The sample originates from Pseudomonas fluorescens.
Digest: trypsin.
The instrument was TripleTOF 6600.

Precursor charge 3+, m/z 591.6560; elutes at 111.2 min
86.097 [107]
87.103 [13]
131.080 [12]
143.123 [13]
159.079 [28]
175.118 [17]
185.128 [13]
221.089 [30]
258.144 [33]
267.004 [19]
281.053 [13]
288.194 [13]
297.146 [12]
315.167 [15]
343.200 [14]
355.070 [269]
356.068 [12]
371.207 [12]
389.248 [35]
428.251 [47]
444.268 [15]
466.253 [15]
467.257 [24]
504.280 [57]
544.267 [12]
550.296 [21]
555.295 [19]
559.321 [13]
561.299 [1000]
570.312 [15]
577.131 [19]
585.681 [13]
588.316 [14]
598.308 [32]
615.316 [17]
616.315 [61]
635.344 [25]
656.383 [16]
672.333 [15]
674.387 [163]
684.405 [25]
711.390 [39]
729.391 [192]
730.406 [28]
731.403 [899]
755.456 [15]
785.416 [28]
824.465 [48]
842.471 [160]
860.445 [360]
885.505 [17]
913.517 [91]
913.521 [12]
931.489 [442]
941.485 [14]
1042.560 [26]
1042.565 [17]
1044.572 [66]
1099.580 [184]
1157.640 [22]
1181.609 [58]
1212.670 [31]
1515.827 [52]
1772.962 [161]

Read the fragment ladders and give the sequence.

Precursor at m/z 591.6560 and 3+, hence neutral mass 1771.946 Da.

Here is the y series, read from the C-terminus and starting from water plus a proton (19.018):
y1 175.118: +156.100 = R
y3 389.248: +214.130 = maybe L/I + T; order not shown
y4 504.280: +115.032 = D
y5 561.299: +57.019 = G
y6 674.387: +113.088 = L/I
y7 731.403: +57.016 = G
y8 860.445: +129.042 = E
y9 931.489: +71.044 = A
y10 1044.572: +113.083 = L/I
y11 1157.640: +113.068 = L/I
y(n) 1515.827: +358.187 = residues left unassigned
From the last y ion up to MH+: 257.13 = maybe A + W, or E + K; order not shown

b-ion series, N-terminus onward, starting at 1.007 (a proton):
b2 159.079: +158.072 = maybe A + S, or G + T; order not shown
b3 258.144: +99.065 = V
b4 315.167: +57.023 = G
b5 428.251: +113.084 = L/I
b7 616.315: +188.064 = maybe G + M, or S + T; order not shown
b8 729.391: +113.076 = L/I
b9 842.471: +113.080 = L/I
b10 913.517: +71.046 = A
b11 1042.560: +129.043 = E
b12 1099.580: +57.020 = G
b13 1212.670: +113.090 = L/I

The steps fix [158.072]VGL[188.064]LLAEGLGD[214.130]R, where a mass stands for residues that they leave open. Each L may be isoleucine.

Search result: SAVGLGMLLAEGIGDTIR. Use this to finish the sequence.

158.072 Da is SA, whose residues add up to 158.069.
188.064 Da is GM, whose residues add up to 188.062.
214.130 Da is TI, whose residues add up to 214.132.
Total: 1771.950 Da calculated, 1771.946 Da from the precursor.

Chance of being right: 99%
Ion assignments: y1 175.118, y3 389.248, y4 504.280, y5 561.299, y6 674.387, y7 731.403, y8 860.445, y9 931.489, y9(2+) 466.253, y10 1044.572, y11 1157.640, y15 1515.827, b2 159.079, b3 258.144, b4 315.167, b5 428.251, b7 616.315, b8 729.391, b9 842.471, b10 913.517, b11 1042.560, b12 1099.580, b13 1212.670, y5-17 544.267, y6-18 656.383, b6-18 467.257, b7-18 598.308, b8-18 711.390, b9-18 824.465, a2 131.080, a7 588.316, precursor 1772.962, int(LA) 185.128, L/I immonium 86.097